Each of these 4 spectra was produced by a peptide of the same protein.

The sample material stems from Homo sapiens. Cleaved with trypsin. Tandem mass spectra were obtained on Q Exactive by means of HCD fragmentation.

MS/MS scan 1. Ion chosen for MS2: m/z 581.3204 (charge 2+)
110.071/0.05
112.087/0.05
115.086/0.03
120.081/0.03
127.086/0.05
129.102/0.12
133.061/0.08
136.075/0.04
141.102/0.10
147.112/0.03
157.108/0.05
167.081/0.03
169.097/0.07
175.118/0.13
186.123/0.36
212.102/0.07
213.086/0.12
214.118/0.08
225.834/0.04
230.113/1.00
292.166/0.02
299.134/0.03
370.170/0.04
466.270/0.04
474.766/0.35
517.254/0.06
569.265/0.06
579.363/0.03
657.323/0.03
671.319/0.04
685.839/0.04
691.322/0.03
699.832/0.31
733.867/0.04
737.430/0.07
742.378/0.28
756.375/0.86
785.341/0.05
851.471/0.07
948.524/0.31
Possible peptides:
- NVPNSAIYKR 99%
Assigned peaks:
mz,ion
175.118,y1
579.363,y4
737.430,y6
851.471,y7
948.524,y8
474.766,y8^2
214.118,b2
157.108,y1-H2O
186.123,a2
299.134,int PNS
370.170,int PNSA
112.087,immonium R-NH3
136.075,immonium Y

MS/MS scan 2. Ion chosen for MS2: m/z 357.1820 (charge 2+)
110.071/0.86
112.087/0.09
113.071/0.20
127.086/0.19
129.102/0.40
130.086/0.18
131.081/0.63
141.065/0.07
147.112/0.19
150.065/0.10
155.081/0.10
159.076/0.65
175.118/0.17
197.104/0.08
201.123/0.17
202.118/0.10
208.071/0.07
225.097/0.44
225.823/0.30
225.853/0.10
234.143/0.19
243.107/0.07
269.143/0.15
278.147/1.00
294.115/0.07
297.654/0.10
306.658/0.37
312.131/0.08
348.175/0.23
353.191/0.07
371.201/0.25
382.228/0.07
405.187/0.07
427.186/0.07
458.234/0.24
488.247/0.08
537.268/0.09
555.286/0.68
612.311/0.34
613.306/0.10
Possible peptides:
- TGPSHSK 99%
Assigned peaks:
mz,ion
147.112,y1
234.143,y2
371.201,y3
458.234,y4
555.286,y5
278.147,y5^2
612.311,y6
306.658,y6^2
159.076,b2
129.102,y1-H2O
130.086,y1-NH3
353.191,y3-H2O
269.143,y5-H2O^2
297.654,y6-H2O^2
141.065,b2-H2O
131.081,a2
348.175,precursor-H2O^2
127.086,int GP-CO
155.081,int GP
197.104,int SH-CO
225.097,int SH
312.131,int SHS
110.071,immonium H

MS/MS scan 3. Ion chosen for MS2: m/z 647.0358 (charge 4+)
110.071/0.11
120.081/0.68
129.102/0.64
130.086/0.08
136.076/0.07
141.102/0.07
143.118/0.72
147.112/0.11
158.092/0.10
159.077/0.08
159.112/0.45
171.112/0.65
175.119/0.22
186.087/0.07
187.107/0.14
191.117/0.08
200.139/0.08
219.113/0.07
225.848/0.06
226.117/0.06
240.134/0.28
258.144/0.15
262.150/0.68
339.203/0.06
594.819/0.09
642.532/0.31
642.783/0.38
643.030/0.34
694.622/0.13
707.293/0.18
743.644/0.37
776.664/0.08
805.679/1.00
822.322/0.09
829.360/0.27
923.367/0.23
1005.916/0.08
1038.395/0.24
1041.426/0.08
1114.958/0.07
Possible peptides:
- VASVFANADKGDDEKN(+0.98)TDNSEDSR 95%
Assigned peaks:
mz,ion
175.119,y1
262.150,y2
707.293,y6
822.322,y7
923.367,y8
1038.395,y9
1005.916,y18^2
1041.426,y19^2
694.622,y19^3
1114.958,y20^2
743.644,y20^3
776.664,y21^3
805.679,y22^3
829.360,y23^3
171.112,b2
258.144,b3
158.092,y1-NH3
240.134,b3-H2O
339.203,b4-H2O
143.118,a2
642.532,precursor-H2O^4
642.783,precursor-NH3^4
159.077,int AS
159.112,int SV-CO
186.087,int AN
187.107,int SV
191.117,int FA-CO
219.113,int FA
120.081,immonium F
643.030,precursor-NH3^4 13C

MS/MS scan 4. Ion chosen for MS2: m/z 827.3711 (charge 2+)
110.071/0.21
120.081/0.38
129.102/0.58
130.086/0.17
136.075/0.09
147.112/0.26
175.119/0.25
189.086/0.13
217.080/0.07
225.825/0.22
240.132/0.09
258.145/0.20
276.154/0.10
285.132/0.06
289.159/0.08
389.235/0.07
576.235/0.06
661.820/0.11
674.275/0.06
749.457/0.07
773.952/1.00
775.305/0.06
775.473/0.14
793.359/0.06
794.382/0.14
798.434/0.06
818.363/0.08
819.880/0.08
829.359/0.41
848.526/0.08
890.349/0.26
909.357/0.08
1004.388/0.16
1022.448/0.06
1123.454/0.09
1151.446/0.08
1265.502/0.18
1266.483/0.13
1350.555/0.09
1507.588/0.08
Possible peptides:
- SEDSRAEDNFNLEK 99%
Assigned peaks:
mz,ion
147.112,y1
276.154,y2
389.235,y3
661.820,y11^2
217.080,b2
890.349,b8
1004.388,b9
1151.446,b10
576.235,b10^2
1265.502,b11
129.102,y1-H2O
130.086,y1-NH3
258.145,y2-H2O
189.086,a2
818.363,precursor-H2O^2
120.081,immonium F

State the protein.
Protein polybromo-1 (PBRM1, Q86U86).